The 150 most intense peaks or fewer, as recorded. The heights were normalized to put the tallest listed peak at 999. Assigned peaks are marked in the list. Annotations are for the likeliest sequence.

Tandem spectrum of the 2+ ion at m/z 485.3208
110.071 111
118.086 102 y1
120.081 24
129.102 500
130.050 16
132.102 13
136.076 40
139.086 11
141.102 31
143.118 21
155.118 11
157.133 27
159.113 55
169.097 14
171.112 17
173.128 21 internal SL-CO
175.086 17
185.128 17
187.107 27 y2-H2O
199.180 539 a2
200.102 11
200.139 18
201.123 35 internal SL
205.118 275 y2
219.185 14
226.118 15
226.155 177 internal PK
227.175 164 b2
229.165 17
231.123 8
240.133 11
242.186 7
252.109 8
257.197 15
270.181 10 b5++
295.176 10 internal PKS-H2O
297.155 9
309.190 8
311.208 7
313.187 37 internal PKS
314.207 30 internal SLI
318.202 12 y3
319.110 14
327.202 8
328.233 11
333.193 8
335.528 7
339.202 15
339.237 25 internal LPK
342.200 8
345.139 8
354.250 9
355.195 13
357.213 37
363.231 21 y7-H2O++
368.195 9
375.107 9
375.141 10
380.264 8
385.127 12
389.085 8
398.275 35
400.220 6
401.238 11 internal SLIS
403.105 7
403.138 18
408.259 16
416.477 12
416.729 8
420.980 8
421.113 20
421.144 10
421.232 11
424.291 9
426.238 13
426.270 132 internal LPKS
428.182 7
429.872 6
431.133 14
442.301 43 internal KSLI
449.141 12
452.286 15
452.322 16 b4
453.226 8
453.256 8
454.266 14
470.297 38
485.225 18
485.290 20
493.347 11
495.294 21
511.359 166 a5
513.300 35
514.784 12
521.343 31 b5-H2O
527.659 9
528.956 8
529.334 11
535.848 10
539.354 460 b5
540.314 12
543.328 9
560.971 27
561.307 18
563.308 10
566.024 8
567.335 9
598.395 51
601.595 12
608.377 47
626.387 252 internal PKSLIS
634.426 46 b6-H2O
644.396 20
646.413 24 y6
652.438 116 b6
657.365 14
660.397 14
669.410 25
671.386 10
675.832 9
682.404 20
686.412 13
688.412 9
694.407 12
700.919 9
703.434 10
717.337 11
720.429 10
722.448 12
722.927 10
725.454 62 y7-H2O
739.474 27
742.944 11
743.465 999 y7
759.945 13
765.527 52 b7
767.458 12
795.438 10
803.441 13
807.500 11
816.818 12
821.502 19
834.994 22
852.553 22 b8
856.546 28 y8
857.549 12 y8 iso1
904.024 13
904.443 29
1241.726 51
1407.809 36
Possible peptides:
- ILPKSLISV (high, 99%)
Modified residues: none | Chemical formula: C46H84N10O12 | Monoisotopic mass: 968.6270 Da | Error: +0.0 ppm | Bond coverage: 8 of 8 | Protein: Interferon gamma receptor 1 (IFNGR1, P15260) | Measured neutral mass: 968.627 Da | Residues the ladder does not order: none

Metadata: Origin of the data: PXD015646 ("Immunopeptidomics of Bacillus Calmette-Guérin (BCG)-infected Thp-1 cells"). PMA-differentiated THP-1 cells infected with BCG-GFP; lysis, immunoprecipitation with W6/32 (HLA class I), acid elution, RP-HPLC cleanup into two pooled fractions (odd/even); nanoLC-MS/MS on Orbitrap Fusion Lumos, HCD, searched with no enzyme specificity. The sample: organism: Homo sapiens infected with Mycobacterium bovis BCG; strain: THP-1; material: macrophage-like cells (PMA-differentiated); treatment: infection with BCG-GFP; extract: HLA class I-bound peptides (W6/32 immunoprecipitation); fraction: pooled even HPLC fractions. Protease treatment was omitted before the peptides were measured. Analysis was carried out on Orbitrap Fusion Lumos.